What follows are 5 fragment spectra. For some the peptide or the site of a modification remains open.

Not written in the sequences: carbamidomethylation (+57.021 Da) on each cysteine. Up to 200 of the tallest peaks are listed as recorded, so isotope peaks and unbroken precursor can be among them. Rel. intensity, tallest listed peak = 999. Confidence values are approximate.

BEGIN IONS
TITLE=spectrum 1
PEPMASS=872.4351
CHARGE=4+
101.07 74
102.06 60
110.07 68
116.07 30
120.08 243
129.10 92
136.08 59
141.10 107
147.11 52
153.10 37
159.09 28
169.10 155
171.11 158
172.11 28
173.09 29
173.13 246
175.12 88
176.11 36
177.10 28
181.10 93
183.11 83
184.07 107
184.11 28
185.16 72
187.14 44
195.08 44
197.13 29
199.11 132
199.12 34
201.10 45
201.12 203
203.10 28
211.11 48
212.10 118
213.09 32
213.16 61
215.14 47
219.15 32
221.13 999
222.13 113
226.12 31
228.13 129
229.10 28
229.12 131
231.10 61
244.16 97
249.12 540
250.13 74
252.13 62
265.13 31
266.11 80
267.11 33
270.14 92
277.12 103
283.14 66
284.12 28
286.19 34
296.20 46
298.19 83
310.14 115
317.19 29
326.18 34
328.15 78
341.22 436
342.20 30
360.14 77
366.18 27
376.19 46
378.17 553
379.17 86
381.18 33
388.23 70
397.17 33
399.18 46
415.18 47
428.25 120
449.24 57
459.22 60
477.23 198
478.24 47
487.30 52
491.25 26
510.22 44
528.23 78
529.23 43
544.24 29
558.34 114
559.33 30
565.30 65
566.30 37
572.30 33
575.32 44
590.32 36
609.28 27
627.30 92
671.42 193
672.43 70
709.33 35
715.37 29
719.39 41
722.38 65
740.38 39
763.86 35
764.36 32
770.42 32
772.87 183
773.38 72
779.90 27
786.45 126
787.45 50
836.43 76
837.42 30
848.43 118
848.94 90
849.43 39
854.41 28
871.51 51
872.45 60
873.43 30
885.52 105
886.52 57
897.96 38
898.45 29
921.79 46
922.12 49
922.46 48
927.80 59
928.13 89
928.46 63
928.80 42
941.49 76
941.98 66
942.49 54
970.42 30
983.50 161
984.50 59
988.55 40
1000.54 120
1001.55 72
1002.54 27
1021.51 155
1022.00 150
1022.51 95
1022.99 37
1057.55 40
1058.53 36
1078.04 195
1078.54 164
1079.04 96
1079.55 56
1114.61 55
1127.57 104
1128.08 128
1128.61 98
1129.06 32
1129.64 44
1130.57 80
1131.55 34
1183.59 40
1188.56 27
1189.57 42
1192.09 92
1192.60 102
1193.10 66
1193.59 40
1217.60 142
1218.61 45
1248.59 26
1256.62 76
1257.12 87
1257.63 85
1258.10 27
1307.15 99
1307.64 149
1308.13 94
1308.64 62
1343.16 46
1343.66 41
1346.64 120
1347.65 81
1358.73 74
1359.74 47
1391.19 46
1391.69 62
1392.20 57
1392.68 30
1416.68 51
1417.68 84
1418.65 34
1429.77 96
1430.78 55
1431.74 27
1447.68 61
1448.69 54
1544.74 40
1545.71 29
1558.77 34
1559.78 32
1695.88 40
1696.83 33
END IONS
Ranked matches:
* TFEVINPATEEVICSVHEATEKDVDIAVAAAR at M+2 (confidence 65%)
* TFEVIN[Deamidated]PATEEVICSVHEATEKDVDIAVAAAR at M+1 (confidence 35%)
A deamidated peptide is hard to tell from a heavier isotope of the unmodified one.
Observed mass: 3485.711 Da (M+2 peak)
Matched peaks, taking the likeliest candidate: 175.12 [y1+]; 317.19 [y3+]; 388.23 [y4+]; 487.30 [y5+]; 558.34 [y6+]; 671.42 [y7+]; 786.45 [y8+]; 885.52 [y9+]; 1000.54 [y10+]; 1358.73 [y13+]; 1429.77 [y14+]; 779.90 [y15++]; 1695.88 [y16+]; 848.43 [y16++]; 897.96 [y17++]; 941.49 [y18++]; 1021.51 [y19++]; 1078.04 [y20++]; 1127.57 [y21++]; 1192.09 [y22++]; 1256.62 [y23++]; 1307.15 [y24++]; 1391.19 [y26++]; 927.80 [y26+++]; 249.12 [b2+]; 378.17 [b3+]; 477.23 [b4+]; 590.32 [b5+]; 983.50 [y10-NH3+]; 1183.59 [y22-NH3++]; 459.22 [b4-H2O+]; 572.30 [b5-H2O+]; 221.13 [a2+]; 449.24 [a4+]; 141.10 [PA-CO internal]; 169.10 [PA internal]; 171.11 [AV internal]; 173.09 [AT internal]; 184.11 [NP-CO internal]; 185.16 [VI-CO internal]; 201.12 [EV-CO internal]; 211.11 [EV-H2O internal]; 212.10 [NP internal]; 213.16 [VI internal]; 228.13 [IN internal]; 229.12 [EV internal]; 252.13 [PAT-H2O internal]; 267.11 [HE internal]; 270.14 [PAT internal]; 277.12 [FE internal]; 283.14 [NPA internal]; 342.20 [EVI internal]; 360.14 [TEE internal]; 366.18 [VHE internal]; 376.19 [FEV internal]; 528.23 [PATEE internal]; 627.30 [PATEEV internal]; 102.06 [E immonium]; 110.07 [H immonium]; 120.08 [F immonium]; 222.13 [a2+ 13C]; 250.13 [b2+ 13C]; 478.24 [b4+ 13C]; 529.23 [PATEE internal 13C]; 672.43 [y7+ 13C]; 787.45 [y8+ 13C]; 848.94 [y16++ 13C]; 849.43 [y16++ 13C2]; 886.52 [y9+ 13C]; 928.13 [y26+++ 13C]; 928.46 [y26+++ 13C2]; 928.80 [y26+++ 13C3]; 941.98 [y18++ 13C]; 942.49 [y18++ 13C2]; 984.50 [y10-NH3+ 13C]; 1001.55 [y10+ 13C]; 1022.00 [y19++ 13C]; 1022.51 [y19++ 13C2]; 1078.54 [y20++ 13C]; 1079.04 [y20++ 13C2]; 1079.55 [y20++ 13C3]; 1128.08 [y21++ 13C]; 1192.60 [y22++ 13C]; 1193.10 [y22++ 13C2]; 1257.12 [y23++ 13C]; 1257.63 [y23++ 13C2]; 1307.64 [y24++ 13C]; 1359.74 [y13+ 13C]; 1391.69 [y26++ 13C]; 1392.20 [y26++ 13C2]; 1430.78 [y14+ 13C]

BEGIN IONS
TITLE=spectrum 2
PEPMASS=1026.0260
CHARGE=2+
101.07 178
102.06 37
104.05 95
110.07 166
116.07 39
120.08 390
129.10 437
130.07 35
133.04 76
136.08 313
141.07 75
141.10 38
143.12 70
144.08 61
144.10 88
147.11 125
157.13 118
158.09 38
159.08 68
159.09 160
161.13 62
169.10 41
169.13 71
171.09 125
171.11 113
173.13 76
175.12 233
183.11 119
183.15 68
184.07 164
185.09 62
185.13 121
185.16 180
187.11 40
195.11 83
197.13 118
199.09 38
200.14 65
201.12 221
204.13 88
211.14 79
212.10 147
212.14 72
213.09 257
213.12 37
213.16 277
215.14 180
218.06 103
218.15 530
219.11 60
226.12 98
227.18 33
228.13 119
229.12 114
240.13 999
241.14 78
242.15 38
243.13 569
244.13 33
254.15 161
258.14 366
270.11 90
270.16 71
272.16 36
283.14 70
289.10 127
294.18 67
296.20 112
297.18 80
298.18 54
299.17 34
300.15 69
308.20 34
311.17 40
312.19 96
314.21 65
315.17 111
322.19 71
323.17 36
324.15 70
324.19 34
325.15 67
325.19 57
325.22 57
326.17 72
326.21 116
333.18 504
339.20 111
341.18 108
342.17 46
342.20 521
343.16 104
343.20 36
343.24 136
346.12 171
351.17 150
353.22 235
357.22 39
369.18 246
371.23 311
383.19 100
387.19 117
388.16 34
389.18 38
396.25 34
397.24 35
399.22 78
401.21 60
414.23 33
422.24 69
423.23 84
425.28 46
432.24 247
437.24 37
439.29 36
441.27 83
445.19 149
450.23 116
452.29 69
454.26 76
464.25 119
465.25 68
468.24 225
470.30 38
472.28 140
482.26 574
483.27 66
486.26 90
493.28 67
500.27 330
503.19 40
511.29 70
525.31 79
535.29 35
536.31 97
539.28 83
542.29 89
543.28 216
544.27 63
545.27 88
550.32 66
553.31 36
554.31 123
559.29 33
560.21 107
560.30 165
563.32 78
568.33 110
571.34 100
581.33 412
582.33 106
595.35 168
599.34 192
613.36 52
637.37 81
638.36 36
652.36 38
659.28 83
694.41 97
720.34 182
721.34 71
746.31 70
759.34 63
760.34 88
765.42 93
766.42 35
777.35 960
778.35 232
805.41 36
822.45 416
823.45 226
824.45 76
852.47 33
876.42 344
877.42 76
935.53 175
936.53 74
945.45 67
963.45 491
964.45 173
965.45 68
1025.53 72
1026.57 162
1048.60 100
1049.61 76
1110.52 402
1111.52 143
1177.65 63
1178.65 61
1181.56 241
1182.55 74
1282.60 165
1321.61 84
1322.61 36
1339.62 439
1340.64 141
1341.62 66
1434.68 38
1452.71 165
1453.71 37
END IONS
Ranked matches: unassigned
Observed mass: 2050.037 Da

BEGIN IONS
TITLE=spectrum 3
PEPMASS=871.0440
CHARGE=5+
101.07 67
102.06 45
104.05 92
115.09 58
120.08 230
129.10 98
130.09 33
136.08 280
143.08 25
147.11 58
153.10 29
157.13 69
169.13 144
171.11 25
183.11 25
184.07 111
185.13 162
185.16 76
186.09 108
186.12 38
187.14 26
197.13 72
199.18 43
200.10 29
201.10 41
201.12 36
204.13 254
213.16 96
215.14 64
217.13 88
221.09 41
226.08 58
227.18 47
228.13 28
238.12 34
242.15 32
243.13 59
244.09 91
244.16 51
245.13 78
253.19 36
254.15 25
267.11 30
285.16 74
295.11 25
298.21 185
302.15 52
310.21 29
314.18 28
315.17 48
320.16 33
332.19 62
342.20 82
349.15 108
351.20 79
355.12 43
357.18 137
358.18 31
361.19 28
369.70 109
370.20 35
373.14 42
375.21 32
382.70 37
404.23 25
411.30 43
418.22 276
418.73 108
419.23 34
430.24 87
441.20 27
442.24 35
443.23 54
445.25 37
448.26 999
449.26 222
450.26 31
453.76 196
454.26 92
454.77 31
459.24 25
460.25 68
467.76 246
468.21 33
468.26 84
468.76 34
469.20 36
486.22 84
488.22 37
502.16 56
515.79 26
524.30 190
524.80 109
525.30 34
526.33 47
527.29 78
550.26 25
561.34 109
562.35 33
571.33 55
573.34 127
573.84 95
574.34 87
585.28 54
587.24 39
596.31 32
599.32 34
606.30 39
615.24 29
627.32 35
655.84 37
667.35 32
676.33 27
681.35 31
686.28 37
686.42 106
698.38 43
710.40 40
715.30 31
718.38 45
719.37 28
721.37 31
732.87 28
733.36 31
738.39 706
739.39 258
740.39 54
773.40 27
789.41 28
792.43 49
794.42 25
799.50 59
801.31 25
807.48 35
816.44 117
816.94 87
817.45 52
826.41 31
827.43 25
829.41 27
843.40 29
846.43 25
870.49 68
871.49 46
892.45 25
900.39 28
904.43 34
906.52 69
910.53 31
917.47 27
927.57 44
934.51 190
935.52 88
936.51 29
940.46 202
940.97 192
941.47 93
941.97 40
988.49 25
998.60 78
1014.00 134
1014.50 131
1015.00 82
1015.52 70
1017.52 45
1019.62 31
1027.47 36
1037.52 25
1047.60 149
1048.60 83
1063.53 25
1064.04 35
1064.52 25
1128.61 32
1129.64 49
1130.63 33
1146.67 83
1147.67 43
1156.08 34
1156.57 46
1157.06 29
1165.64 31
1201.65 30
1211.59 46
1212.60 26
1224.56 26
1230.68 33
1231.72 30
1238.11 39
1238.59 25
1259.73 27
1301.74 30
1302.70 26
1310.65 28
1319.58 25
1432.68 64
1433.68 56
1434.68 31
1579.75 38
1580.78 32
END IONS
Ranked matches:
* AAIRDPNPVIVLENELMYGQVFPMSEAAQKDDFVIPFGK at M+2 (confidence 80%)
* AAIRDPNPVIVLEN[Deamidated]ELMYGQVFPMSEAAQKDDFVIPFGK at M+1 (confidence 5%)
A deamidated peptide is hard to tell from a heavier isotope of the unmodified one.
Observed mass: 4350.184 Da (M+2 peak)
Matched peaks, taking the likeliest candidate: 147.11 [y1+]; 204.13 [y2+]; 351.20 [y3+]; 448.26 [y4+]; 561.34 [y5+]; 807.48 [y7+]; 1037.52 [y9+]; 718.38 [y13++]; 940.46 [y17++]; 1014.00 [y18++]; 1063.53 [y19++]; 1156.08 [y21++]; 143.08 [b2+]; 527.29 [b5+]; 738.39 [b7+]; 369.70 [b7++]; 418.22 [b8++]; 934.51 [b9+]; 467.76 [b9++]; 1047.60 [b10+]; 524.30 [b10++]; 1146.67 [b11+]; 816.44 [b15++]; 129.10 [y1-H2O+]; 130.09 [y1-NH3+]; 186.12 [y2-H2O+]; 430.24 [y4-H2O+]; 361.19 [b7-NH3++]; 459.24 [b9-NH3++]; 515.79 [b10-NH3++]; 1129.64 [b11-NH3+]; 115.09 [a2+]; 710.40 [a7+]; 906.52 [a9+]; 157.13 [AI-CO internal]; 169.13 [PV-CO internal]; 185.13 [AI internal]; 185.16 [VI-CO internal]; 186.09 [GQ internal]; 197.13 [PV internal]; 200.10 [AQ internal]; 213.16 [VI internal]; 215.14 [LE-CO internal]; 217.13 [FP-CO internal]; 221.09 [YG internal]; 226.08 [EN-H2O internal]; 228.13 [QV internal]; 243.13 [LE internal]; 244.09 [EN internal]; 245.13 [FP internal]; 267.11 [MY-CO internal]; 285.16 [GQV internal]; 295.11 [MY internal]; 302.15 [PFG internal]; 310.21 [PVI internal]; 342.20 [VLE internal]; 349.15 [YGQ internal]; 355.12 [ENE-H2O internal]; 357.18 [LEN internal]; 373.14 [ENE internal]; 443.23 [AQKD internal]; 486.22 [LENE internal]; 488.22 [NELM internal]; 587.24 [PMSEAA internal]; 101.07 [Q immonium]; 102.06 [E immonium]; 104.05 [M immonium]; 120.08 [F immonium]; 136.08 [Y immonium]; 358.18 [LEN internal 13C]; 370.20 [b7++ 13C]; 418.73 [b8++ 13C]; 419.23 [b8++ 13C2]; 449.26 [y4+ 13C]; 450.26 [y4+ 13C2]; 468.26 [b9++ 13C]; 468.76 [b9++ 13C2]; 524.80 [b10++ 13C]; 525.30 [b10++ 13C2]; 562.35 [y5+ 13C]; 739.39 [b7+ 13C]; 740.39 [b7+ 13C2]; 816.94 [b15++ 13C]; 817.45 [b15++ 13C2]; 935.52 [b9+ 13C]; 940.97 [y17++ 13C]; 941.47 [y17++ 13C2]; 941.97 [y17++ 13C3]; 1014.50 [y18++ 13C]; 1015.00 [y18++ 13C2]; 1048.60 [b10+ 13C]; 1064.04 [y19++ 13C]; 1147.67 [b11+ 13C]; 1156.57 [y21++ 13C]

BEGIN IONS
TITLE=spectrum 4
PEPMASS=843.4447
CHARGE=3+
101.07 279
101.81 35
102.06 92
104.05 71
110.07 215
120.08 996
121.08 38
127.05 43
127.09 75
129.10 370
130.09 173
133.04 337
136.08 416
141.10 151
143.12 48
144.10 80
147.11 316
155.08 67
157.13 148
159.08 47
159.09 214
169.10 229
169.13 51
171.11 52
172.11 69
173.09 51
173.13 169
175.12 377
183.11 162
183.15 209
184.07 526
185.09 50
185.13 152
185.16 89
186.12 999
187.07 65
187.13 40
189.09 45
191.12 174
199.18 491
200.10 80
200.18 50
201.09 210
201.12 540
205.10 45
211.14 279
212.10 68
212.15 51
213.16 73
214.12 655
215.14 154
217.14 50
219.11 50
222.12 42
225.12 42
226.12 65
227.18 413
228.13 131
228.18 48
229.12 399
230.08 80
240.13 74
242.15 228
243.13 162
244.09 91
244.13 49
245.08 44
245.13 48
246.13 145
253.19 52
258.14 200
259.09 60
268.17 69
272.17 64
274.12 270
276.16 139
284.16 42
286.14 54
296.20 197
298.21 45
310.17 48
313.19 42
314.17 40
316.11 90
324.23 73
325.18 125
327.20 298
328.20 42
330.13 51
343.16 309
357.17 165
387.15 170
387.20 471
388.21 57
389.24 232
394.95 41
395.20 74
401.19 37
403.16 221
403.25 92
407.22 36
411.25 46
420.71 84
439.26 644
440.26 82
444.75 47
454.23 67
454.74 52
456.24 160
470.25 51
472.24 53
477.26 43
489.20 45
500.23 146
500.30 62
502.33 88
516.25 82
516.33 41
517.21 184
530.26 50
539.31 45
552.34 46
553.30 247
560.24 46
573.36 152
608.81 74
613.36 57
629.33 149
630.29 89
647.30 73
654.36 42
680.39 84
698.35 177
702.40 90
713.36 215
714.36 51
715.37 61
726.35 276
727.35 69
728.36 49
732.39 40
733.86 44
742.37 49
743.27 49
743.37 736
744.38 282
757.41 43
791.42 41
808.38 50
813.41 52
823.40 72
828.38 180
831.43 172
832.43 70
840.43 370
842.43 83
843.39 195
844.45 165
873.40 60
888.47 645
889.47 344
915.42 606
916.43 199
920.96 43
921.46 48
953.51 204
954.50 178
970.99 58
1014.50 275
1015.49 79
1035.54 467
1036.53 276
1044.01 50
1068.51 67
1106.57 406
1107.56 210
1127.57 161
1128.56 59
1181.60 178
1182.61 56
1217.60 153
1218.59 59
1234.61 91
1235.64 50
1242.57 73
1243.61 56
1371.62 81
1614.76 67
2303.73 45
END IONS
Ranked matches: unknown
Observed mass: 2527.312 Da

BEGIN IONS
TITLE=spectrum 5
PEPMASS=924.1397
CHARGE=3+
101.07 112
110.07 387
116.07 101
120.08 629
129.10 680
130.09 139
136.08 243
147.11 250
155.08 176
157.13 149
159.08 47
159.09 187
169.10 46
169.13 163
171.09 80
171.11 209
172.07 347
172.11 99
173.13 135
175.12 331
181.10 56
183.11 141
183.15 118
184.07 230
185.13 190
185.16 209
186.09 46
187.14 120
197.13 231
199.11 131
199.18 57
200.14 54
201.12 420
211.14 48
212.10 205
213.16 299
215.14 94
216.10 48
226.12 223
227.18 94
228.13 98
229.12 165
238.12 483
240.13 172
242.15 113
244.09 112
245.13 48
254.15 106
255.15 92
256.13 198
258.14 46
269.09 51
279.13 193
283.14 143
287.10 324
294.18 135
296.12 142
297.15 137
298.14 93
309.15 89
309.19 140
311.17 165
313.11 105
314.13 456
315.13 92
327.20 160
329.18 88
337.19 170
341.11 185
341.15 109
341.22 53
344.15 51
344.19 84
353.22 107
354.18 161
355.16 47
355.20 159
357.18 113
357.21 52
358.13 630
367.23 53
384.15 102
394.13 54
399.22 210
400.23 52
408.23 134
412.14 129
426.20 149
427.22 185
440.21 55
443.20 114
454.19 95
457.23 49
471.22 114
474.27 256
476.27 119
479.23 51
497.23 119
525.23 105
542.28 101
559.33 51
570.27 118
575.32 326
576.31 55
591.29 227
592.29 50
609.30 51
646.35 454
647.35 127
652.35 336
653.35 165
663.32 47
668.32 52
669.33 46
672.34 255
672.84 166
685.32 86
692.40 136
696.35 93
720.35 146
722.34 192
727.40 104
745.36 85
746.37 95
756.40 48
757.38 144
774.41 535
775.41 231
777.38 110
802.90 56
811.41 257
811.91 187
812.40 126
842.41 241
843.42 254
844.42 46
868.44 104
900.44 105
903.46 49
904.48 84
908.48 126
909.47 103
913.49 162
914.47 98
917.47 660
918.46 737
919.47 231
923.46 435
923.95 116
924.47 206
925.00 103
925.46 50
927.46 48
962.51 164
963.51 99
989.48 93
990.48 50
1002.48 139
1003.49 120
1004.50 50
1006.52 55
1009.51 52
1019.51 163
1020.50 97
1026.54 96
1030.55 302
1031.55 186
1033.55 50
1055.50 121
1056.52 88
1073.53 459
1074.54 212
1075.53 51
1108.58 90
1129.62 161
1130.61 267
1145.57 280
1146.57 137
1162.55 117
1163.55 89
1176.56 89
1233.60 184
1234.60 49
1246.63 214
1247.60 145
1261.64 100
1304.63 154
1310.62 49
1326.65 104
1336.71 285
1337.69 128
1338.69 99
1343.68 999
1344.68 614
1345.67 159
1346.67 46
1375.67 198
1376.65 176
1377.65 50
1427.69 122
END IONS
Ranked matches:
* TKDDLFGPGAAPGTVPTDLE[Methyl]QATGLER (confidence 90%)
PTMs: methylation on E20; Calculated monoisotopic mass: 2769.3821 Da; Observed mass: 2769.397 Da
Matched peaks: 175.12 [y1+]; 474.27 [y4+]; 575.32 [y5+]; 646.35 [y6+]; 774.41 [y7+]; 917.47 [y8+]; 1030.55 [y9+]; 1145.57 [y10+]; 1246.63 [y11+]; 1343.68 [y12+]; 672.34 [y12++]; 720.35 [b6+]; 777.38 [b7+]; 1002.48 [b10+]; 1073.53 [b11+]; 927.46 [b19++]; 457.23 [y4-NH3+]; 756.40 [y7-H2O+]; 757.38 [y7-NH3+]; 900.44 [y8-NH3+]; 1326.65 [y12-NH3+]; 1055.50 [b11-H2O+]; 1310.62 [b14-H2O+]; 918.46 [precursor-NH3+++]; 212.10 [GPG internal]; 226.12 [PGA internal]; 238.12 [PGT-H2O internal]; 240.13 [AAP internal]; 256.13 [PGT internal]; 258.14 [GTV internal]; 283.14 [GPGA internal]; 296.12 [PTD-H2O internal]; 297.15 [PGAA internal]; 314.13 [PTD internal]; 344.15 [DDL internal]; 355.20 [PGTV internal]; 399.22 [TVPT internal]; 427.22 [PTDL internal]; 101.07 [Q immonium]; 120.08 [F immonium]; 400.23 [TVPT internal 13C]; 672.84 [y12++ 13C]; 775.41 [y7+ 13C]; 1031.55 [y9+ 13C]; 1074.54 [b11+ 13C]; 1075.53 [b11+ 13C2]; 1146.57 [y10+ 13C]; 1344.68 [y12+ 13C]; 1345.67 [y12+ 13C2]

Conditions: Sample from Neurospora crassa. Conditions of this sample: strain: FGSC 2489; genotype: wild type; medium: Vogel's salts, pre-grown on 2% sucrose; treatment: glucomannodextrins; dose: 2 mM; time: 2 minute. Enzyme: trypsin. Instrument for these spectra: Q Exactive.